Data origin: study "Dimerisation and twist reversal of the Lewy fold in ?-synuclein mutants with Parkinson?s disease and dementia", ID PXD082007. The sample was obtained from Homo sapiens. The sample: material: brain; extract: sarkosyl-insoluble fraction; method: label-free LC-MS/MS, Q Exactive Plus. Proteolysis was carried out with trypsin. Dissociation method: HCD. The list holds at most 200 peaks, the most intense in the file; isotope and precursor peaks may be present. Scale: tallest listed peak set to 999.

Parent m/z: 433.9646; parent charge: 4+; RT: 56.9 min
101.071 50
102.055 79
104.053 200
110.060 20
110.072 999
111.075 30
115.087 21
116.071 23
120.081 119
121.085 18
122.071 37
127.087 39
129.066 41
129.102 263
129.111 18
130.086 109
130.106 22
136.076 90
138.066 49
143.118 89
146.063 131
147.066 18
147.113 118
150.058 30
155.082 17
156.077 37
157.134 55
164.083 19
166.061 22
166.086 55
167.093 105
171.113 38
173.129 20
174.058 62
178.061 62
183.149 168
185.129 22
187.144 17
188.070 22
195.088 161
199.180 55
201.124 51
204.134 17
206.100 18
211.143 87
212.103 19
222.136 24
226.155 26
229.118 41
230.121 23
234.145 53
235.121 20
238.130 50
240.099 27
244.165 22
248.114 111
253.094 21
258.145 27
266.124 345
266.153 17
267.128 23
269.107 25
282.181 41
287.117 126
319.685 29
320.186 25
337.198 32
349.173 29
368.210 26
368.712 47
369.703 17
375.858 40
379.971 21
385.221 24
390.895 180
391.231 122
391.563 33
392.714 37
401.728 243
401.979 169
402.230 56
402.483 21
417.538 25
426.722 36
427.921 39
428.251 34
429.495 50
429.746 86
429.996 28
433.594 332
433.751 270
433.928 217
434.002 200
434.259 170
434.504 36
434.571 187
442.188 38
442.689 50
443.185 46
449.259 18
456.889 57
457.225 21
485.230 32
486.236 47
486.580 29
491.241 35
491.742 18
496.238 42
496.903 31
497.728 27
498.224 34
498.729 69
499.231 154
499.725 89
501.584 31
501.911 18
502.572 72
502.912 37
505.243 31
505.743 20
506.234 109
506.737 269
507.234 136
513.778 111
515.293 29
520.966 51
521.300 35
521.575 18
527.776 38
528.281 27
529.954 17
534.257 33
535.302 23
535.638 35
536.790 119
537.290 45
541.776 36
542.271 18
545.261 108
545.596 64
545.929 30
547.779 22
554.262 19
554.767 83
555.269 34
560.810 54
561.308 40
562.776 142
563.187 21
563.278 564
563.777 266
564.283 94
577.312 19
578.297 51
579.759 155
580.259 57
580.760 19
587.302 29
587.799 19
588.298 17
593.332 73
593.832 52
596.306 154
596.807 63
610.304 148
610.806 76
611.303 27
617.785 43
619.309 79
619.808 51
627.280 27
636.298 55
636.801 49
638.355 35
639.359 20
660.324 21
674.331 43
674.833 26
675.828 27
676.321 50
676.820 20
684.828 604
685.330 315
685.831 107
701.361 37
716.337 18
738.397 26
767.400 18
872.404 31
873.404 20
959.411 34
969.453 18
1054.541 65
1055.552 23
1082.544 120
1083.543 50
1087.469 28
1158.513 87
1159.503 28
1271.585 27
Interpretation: VAGHPLAQNERC(cam)LHM - 0.99
Formula: C72H117N25O21S2
Calculated monoisotopic mass: 1731.8297 Da
Mass error: -0.3 ppm
Explained intensity: 30%
Bonds covered: 12 of 14
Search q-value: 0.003
Organism: Homo sapiens
Observed mass: 1731.829 Da
Order not shown by the fragments: N9-E10, C12-L13
Ion assignments: 150.06 -> y1, 287.12 -> y2, 716.34 -> y5, 959.41 -> y7, 1087.47 -> y8, 1158.51 -> y9, 579.76 -> y9++, 1271.59 -> y10, 636.30 -> y10++, 684.83 -> y11++, 456.89 -> y11+++, 502.57 -> y12+++, 521.58 -> y13+++, 545.26 -> y14+++, 171.11 -> b2, 587.30 -> b11++, 269.11 -> y2-H2O, 675.83 -> y11-H2O++, 676.32 -> y11-NH3++, 578.30 -> b11-H2O++, 143.12 -> a2, 266.12 -> internal AGH, 282.18 -> internal PLA, 443.19 -> internal AQNE, 101.07 -> immonium Q, 102.06 -> immonium E, 104.05 -> immonium M, 110.07 -> immonium H, 111.08 -> immonium H M+1, 267.13 -> internal AGH M+1, 457.23 -> y11+++ M+1, 502.91 -> y12+++ M+1, 545.60 -> y14+++ M+1, 545.93 -> y14+++ M+2, 580.26 -> y9++ M+1, 580.76 -> y9++ M+2, 587.80 -> b11++ M+1, 588.30 -> b11++ M+2, 636.80 -> y10++ M+1, 676.82 -> y11-NH3++ M+1, 685.33 -> y11++ M+1, 685.83 -> y11++ M+2